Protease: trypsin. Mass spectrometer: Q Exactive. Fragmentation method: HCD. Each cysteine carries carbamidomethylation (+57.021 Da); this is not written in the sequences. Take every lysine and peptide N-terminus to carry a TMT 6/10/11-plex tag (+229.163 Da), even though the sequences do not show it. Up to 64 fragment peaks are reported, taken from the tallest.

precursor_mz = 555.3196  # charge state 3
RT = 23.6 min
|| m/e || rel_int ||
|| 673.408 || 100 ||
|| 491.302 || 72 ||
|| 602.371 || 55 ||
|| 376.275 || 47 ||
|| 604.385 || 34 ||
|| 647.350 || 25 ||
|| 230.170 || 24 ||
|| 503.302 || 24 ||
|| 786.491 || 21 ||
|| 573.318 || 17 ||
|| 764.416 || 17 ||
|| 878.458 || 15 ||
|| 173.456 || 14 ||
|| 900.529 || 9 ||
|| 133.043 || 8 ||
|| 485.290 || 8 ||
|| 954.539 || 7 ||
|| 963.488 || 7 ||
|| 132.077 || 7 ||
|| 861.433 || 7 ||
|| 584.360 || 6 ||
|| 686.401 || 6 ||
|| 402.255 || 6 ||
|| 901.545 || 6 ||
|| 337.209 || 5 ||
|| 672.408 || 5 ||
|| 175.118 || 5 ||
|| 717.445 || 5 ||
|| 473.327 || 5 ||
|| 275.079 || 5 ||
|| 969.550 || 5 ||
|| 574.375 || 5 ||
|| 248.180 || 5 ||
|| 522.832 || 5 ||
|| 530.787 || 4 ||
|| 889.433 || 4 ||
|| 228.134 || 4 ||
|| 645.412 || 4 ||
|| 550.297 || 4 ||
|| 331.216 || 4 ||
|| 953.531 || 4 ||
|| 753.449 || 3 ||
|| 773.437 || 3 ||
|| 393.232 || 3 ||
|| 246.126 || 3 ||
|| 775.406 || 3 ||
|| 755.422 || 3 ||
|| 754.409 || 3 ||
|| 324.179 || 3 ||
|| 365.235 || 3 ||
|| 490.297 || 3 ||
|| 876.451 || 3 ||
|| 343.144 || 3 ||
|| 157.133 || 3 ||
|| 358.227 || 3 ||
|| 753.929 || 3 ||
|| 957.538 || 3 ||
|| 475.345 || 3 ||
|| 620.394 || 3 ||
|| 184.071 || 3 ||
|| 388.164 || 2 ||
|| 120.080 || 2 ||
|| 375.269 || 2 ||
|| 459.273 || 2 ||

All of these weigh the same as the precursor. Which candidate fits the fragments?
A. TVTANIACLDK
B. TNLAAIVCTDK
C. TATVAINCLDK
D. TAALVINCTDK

Option C, TATVAINCLDK.

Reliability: high, 99%
Identified fragments:
y1: 376.275
y2: 491.302
y3: 604.385
y4: 764.416
y5: 878.458
b1: 331.216
b2: 402.255
b3: 503.302
b4: 602.371
b5: 673.408
b6: 786.491
b7: 900.529
y5-NH3: 861.433
b3-H2O: 485.290
b4-H2O: 584.360
a4: 574.375
a5: 645.412
int. IN: 228.134
int. NC: 275.079
int. INC: 388.164
C(cam) immonium: 133.043
intact tag: 230.170